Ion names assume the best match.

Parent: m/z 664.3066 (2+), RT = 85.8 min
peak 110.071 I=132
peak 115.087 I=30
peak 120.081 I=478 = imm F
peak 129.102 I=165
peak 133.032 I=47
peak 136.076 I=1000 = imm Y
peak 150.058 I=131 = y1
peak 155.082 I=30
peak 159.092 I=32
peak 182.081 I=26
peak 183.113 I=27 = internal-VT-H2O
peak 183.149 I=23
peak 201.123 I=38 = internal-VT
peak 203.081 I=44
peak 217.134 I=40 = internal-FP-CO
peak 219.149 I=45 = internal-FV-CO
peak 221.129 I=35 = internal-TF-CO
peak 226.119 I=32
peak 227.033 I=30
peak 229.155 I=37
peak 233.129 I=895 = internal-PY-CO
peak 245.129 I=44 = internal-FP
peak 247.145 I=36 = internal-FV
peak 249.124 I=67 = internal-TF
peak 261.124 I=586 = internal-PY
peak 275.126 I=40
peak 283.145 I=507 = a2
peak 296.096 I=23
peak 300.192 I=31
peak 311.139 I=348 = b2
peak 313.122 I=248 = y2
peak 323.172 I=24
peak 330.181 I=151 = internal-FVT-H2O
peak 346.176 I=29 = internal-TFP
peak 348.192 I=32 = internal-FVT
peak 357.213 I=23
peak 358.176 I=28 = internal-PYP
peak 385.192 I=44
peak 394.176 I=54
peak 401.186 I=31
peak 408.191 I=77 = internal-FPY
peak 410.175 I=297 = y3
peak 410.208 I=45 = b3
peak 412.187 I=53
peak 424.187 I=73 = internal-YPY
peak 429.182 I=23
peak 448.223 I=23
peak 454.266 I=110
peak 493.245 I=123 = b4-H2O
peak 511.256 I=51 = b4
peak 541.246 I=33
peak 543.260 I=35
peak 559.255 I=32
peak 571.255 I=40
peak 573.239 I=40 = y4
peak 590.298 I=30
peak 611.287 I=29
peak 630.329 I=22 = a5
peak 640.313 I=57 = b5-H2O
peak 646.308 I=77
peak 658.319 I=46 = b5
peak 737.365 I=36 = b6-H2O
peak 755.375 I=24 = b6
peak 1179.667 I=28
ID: YFVTFPYPYM
Probability: 0.99
Next best: -
Molecular formula: C69H86N10O15S | Explained intensity: 80% | Backbone bonds with an ion: 8 of 9 | Protein: Leucine--tRNA ligase, cytoplasmic (LARS1, Q9P2J5) | Species: Homo sapiens

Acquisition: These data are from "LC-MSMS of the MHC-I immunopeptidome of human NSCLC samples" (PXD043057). Organism of origin: Homo sapiens. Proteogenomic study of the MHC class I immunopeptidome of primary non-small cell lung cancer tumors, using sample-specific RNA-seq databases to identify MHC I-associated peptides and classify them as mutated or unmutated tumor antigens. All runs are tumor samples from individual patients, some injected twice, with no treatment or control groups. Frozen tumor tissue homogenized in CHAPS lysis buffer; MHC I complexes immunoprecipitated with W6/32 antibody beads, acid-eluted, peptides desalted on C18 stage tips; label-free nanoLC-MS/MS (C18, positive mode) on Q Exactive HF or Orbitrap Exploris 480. Sample conditions: material: lung tumor tissue; clinical group: non-small cell lung carcinoma; extract: MHC class I immunoprecipitation (W6/32), eluted peptides. The samples were not digested with a protease.